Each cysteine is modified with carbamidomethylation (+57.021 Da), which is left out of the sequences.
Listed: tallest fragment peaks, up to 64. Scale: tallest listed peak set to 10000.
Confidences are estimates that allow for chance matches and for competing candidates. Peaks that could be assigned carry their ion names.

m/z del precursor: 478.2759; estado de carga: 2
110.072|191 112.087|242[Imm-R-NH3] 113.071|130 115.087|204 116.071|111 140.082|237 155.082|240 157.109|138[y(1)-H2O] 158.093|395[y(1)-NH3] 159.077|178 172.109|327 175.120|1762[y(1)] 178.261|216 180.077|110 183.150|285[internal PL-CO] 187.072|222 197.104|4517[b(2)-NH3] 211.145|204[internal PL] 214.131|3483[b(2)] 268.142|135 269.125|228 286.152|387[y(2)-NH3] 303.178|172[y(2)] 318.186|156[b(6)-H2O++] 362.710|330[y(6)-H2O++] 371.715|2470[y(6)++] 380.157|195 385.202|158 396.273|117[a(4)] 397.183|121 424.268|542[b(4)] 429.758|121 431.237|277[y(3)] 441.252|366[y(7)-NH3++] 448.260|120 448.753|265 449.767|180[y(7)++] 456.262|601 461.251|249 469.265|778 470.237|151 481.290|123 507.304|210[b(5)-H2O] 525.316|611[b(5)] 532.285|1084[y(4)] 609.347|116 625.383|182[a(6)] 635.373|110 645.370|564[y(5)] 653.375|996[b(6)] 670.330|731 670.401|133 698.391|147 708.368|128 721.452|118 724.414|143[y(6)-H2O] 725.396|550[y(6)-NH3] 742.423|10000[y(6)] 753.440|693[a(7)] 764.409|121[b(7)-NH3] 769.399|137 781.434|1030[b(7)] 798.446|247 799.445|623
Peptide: GRPLTQQR (99%)
Monoisotopic mass: 954.5359 Da
Mass error: +1.4 ppm
Matched intensity: 80%
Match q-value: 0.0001
From protein: tRNA (guanine-N(1)-)-methyltransferase (trmD, Q2K380)
Protein positions: 91-98
Neutral mass: 954.537 Da
Order taken from the database: none

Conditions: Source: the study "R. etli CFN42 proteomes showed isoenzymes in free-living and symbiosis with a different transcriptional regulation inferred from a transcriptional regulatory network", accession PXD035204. Sample: Rhizobium etli CFN 42. Conditions of this sample: strain: CFN42; material: free-living cells; setting: free-living culture; time: 6 h growth; medium: minimal medium with ammonium chloride and succinate. The digest was prepared with trypsin. Setup: LTQ, HCD.